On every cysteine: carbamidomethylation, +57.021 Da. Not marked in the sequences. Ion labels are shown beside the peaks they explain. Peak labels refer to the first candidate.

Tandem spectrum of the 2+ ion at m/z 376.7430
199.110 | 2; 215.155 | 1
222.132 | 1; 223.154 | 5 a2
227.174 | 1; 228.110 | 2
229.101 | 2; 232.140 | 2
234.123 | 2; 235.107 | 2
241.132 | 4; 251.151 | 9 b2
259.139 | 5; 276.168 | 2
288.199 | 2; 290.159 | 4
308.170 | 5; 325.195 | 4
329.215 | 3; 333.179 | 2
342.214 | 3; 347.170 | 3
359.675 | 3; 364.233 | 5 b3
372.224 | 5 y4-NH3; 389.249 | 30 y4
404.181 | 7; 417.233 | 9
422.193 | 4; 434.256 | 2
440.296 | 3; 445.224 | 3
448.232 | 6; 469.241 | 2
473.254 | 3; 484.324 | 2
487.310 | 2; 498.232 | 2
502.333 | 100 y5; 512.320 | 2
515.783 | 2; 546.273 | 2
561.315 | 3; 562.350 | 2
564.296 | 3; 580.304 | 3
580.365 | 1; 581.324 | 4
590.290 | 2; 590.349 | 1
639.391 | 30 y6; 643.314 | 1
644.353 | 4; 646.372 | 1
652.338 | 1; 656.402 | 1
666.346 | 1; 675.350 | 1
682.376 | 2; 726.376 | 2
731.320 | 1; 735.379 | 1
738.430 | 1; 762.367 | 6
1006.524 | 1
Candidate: LHIKGGK - 75%
Neutral mass: 751.471 Da

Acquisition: Sampled organism(s): Mus musculus. The protein sample was treated with trypsin for digestion. Measured on timsTOF Pro. The peak lists were processed by MaxQuant, which moves fragments of known charge to their 1+ m/z.